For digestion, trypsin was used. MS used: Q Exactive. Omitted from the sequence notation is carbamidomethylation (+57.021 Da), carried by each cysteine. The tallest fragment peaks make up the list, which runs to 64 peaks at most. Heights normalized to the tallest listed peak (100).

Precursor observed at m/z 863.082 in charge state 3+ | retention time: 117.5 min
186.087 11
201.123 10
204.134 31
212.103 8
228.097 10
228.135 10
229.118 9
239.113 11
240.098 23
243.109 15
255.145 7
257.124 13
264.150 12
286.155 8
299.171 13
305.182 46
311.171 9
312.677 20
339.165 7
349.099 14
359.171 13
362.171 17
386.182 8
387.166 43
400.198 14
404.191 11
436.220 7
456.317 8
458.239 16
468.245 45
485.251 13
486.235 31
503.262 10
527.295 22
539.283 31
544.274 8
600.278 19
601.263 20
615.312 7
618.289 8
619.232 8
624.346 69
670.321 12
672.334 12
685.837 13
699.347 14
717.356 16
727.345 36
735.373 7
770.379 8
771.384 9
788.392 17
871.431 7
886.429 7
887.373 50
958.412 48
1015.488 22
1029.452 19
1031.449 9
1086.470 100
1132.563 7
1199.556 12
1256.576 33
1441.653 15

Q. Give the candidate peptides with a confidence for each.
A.
- QQFVDVATGSLGQGLGAACGMAYTGK [near certain, 99%]

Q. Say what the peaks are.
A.
internal GQ	186.087
internal SL	201.123
y2	204.134
internal GLG	228.135
b2-H2O	239.113
b2-NH3	240.098
internal GQG	243.109
b2	257.124
internal LGQ	299.171
y3	305.182
internal CGM	349.099
internal FVD	362.171
b3-H2O	386.182
b3-NH3	387.166
b3	404.191
y4	468.245
b4-H2O	485.251
b4-NH3	486.235
b4	503.262
y5	539.283
y12++	600.278
b5-NH3	601.263
b5	618.289
y6	670.321
b6-H2O	699.347
b6	717.356
y7	727.345
b7-H2O	770.379
b7	788.392
b8-H2O	871.431
y8	887.373
y9	958.412
b10-H2O	1015.488
y10	1029.452
y11	1086.470
y12	1199.556
y13	1256.576
y15	1441.653

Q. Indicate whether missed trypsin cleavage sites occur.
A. Zero.

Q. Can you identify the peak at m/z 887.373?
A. m/z 887.373 is y8: the last 8 residues (CGMAYTGK), charge 1+.